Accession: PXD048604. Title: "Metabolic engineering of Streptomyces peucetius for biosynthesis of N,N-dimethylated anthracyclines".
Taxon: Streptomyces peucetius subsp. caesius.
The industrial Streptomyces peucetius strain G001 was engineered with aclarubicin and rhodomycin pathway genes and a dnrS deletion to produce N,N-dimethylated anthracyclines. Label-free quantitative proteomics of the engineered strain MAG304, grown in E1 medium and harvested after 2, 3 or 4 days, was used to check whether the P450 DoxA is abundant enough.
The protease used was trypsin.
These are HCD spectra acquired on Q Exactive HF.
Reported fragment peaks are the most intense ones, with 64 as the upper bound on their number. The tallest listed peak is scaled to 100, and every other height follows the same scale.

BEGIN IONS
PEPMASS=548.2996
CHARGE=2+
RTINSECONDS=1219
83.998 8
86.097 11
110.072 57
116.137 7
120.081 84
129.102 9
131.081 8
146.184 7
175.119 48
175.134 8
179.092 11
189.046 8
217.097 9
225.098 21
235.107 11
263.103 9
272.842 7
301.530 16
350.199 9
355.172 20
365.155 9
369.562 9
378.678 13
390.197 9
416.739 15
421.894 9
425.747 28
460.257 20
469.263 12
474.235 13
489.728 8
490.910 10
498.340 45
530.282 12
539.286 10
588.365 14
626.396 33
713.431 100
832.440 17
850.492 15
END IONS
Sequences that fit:
1. GTSHSQPIIR (high, 99%)
PTMs: none; Formula: C46H78N16O15; Explained intensity: 56%; Backbone bonds with an ion: 6 of 9; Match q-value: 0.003; Protein: Uncharacterized protein (OGH68_18175, A0ABY6I883); Residues: 2-11; Protein's organism: Streptomyces peucetius; Neutral mass: 1094.585 Da
What each peak is:
713.431: y6
110.072: Imm-H
175.119: y1
498.340: y4
626.396: y5
425.747: y7++
225.098: internal SH
460.257: y8-H2O++
850.492: y7
416.739: y7-H2O++
469.263: y8++
86.097: Imm-L/I
539.286: p-H2O++
365.155: b4-H2O
131.081: a2